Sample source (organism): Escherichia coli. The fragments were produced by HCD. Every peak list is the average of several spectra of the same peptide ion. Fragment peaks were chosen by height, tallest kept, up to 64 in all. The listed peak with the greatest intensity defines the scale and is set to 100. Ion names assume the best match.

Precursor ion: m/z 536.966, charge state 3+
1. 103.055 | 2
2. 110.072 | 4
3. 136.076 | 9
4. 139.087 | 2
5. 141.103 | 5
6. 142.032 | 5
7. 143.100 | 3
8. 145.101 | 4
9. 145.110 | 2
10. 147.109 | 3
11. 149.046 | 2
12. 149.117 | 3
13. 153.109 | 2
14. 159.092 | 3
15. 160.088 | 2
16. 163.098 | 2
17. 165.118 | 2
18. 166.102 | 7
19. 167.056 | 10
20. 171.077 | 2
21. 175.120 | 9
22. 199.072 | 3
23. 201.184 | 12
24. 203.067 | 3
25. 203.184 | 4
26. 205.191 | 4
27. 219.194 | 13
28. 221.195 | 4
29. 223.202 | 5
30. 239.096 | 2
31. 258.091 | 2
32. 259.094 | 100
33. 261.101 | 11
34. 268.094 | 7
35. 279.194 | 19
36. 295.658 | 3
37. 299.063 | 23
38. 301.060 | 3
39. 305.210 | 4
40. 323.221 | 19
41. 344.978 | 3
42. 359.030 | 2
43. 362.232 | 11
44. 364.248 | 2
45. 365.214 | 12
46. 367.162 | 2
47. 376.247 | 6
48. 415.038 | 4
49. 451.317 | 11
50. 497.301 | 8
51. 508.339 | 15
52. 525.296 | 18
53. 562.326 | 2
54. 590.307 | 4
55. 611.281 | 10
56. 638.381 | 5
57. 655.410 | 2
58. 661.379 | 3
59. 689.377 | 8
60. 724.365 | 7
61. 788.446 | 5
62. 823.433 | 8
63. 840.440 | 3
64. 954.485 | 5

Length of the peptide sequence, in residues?
9 residues.

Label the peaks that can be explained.
451.317 -> y1 +K(+304.21), 508.339 -> y2 +G, 655.410 -> y3 +F, 362.232 -> b1 +(+304.21)-G, 525.296 -> b2 +Y, 638.381 -> b3 +I, 840.440 -> b5 +SD, 954.485 -> b6 +N, 497.301 -> a2, 136.076 -> imm Y, 305.210 -> cleaved tag

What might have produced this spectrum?
(+304.21)-GYISDNFGK(+304.21) (0.99)

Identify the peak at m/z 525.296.
m/z: 525.296 | Ion: b2 | Description: the first 2 residues (GY), charge 1+